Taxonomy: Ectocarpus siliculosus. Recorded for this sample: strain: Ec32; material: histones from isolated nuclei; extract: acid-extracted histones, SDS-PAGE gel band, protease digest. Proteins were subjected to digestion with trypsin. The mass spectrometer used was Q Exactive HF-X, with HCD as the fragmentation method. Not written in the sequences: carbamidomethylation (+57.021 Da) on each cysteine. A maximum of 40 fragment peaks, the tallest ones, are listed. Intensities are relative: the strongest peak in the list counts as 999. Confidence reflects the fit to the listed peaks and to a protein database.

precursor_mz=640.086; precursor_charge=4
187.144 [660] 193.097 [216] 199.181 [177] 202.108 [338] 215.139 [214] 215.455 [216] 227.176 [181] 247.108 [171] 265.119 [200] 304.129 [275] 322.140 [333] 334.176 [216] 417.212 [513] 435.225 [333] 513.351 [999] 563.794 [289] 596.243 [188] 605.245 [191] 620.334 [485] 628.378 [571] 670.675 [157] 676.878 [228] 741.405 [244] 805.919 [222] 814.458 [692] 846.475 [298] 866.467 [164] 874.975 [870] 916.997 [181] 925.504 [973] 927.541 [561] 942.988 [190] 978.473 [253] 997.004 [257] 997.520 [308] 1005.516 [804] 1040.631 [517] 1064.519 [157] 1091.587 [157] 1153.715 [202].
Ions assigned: 513.351 y4; 628.378 y5 +D; 814.458 y6 +W; 927.541 y7 +L; 1040.631 y8 +L; 1153.715 y9 +L; 846.475 y14^2+; 874.975 y15^2+ +G; 925.504 y16^2+ +T; 1005.516 y17^2+ +C; 670.675 y17^3+; 334.176 b3 +LGY; 435.225 b4 +T; 866.467 y15-NH3^2+; 916.997 y16-NH3^2+; 997.004 y17-NH3^2+; 417.212 b4-H2O; 187.144 int(TI-CO); 199.181 int(LL-CO); 215.139 int(TI); 227.176 int(LL); 247.108 int(YT-H2O); 265.119 int(YT); 304.129 int(GYT-H2O); 322.140 int(GYT)
Candidate: LGYTICTGGTENHLLLWDLRPK (99%)
Chemical formula: C115H181N31O33S
Backbone bonds with an ion: 12 of 21
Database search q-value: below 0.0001
Protein match: Serine hydroxymethyltransferase (SHMT2, D8LFD6)
Location: 329-350
Taxon: Ectocarpus siliculosus
Measured neutral mass: 2556.315 Da
Stretches of unproven order: L1-Y3, G9-H13, L19-K22